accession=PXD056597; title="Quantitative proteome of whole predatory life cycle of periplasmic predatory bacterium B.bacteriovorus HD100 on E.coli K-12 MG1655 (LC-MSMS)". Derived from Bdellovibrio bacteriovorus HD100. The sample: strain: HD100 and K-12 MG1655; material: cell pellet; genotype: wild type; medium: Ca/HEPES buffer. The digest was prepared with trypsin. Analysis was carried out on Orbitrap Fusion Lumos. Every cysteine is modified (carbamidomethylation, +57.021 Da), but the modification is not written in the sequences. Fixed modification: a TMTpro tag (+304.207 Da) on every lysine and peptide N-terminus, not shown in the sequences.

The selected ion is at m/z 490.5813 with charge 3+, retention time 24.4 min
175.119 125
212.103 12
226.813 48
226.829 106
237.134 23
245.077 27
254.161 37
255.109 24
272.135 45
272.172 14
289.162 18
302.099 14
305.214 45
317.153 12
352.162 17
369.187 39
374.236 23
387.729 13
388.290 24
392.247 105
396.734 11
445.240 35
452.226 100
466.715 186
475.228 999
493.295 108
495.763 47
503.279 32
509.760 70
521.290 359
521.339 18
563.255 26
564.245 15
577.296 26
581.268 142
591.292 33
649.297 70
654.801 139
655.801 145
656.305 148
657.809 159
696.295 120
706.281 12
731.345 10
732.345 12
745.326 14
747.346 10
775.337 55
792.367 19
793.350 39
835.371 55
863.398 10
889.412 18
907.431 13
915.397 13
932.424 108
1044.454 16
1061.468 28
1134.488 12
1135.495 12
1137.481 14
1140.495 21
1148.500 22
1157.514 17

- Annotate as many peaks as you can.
  175.119 -> y1, 289.162 -> y2, 452.226 -> y3, 581.268 -> y4, 696.295 -> y5, 475.228 -> y7 2+, 317.153 -> y7 3+, 392.247 -> b1, 521.290 -> b2, 387.729 -> b4 2+, 445.240 -> b5 2+, 509.760 -> b6 2+, 591.292 -> b7 2+, 272.135 -> y2-NH3, 563.255 -> y4-H2O, 564.245 -> y4-NH3, 835.371 -> y6-NH3, 932.424 -> y7-NH3, 466.715 -> y7-NH3 2+, 1061.468 -> y8-NH3, 503.279 -> b2-H2O, 493.295 -> a2, 245.077 -> internal DE, 254.161 -> internal PR, 369.187 -> internal PRD, 775.337 -> internal PRDEYN, 305.214 -> whole tag

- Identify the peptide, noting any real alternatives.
  SEPRDEYNR
Estimated confidence: confident